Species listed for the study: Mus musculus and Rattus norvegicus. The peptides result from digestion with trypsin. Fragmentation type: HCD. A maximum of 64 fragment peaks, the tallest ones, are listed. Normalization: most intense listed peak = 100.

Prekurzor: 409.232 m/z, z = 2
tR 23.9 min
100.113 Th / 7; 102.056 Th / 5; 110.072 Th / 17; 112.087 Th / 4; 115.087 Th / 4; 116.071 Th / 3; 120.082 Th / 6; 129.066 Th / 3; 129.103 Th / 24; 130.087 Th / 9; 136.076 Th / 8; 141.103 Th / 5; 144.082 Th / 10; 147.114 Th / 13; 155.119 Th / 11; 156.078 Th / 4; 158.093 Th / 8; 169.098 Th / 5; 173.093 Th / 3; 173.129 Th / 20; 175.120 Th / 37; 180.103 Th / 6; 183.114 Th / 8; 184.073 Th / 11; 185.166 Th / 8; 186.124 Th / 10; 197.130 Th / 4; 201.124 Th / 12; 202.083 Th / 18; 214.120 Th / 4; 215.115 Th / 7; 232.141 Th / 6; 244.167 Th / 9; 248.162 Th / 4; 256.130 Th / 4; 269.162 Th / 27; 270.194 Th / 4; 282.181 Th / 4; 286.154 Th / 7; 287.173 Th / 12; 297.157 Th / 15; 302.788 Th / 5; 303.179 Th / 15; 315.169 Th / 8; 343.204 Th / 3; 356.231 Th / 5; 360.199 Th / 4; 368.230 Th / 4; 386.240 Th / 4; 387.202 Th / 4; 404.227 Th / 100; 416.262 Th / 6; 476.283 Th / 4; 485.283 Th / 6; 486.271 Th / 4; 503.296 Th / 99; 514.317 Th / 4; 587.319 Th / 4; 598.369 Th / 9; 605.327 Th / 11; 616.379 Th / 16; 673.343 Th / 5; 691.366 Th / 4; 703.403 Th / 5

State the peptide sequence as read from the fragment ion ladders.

Precursor m/z 409.232 at 2+ works out to 816.449 Da neutral mass.

The y ions, taken from the C-terminus, build up from water plus a proton (19.018):
y1 175.120: +156.102 = R
y2 232.141: +57.021 = G
y3 303.179: +71.038 = A
y4 404.227: +101.048 = T
y5 503.296: +99.069 = V
y6 616.379: +113.083 = L/I
What remains between the final y ion and the whole peptide (MH+)? 201.08 = a gap that fits N + S (order open)

Reading from the N-terminal end, the b series starts at a proton (1.007):
b ion 202.083: +201.076 = a gap that fits N + S (order open)
b ion 315.169: +113.086 = L/I

So far the sequence reads <201.076>LVTAGR, with masses in place of the unread parts. L = Leu or Ile.

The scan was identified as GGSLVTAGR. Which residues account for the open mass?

GGS accounts for the 201.076 gap (calc. 201.075).
Whole peptide: calculated 816.445 Da, measured 816.449.

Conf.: very high
Annotation:
* 112.087 = imm. R-NH3
* 129.066 = int(AG)
* 158.093 = y_1-NH3
* 173.093 = int(TA)
* 173.129 = int(SL-CO)
* 175.120 = y_1
* 183.114 = int(SL-H2O)
* 184.073 = b_3-H2O
* 201.124 = int(SL)
* 202.083 = b_3
* 215.115 = y_2-NH3
* 232.141 = y_2
* 286.154 = y_3-NH3
* 287.173 = a_4
* 297.157 = b_4-H2O
* 303.179 = y_3
* 315.169 = b_4
* 343.204 = y_7-H2O^2+
* 387.202 = y_4-NH3
* 404.227 = y_4
* 485.283 = y_5-H2O
* 486.271 = y_5-NH3
* 503.296 = y_5
* 598.369 = y_6-H2O
* 616.379 = y_6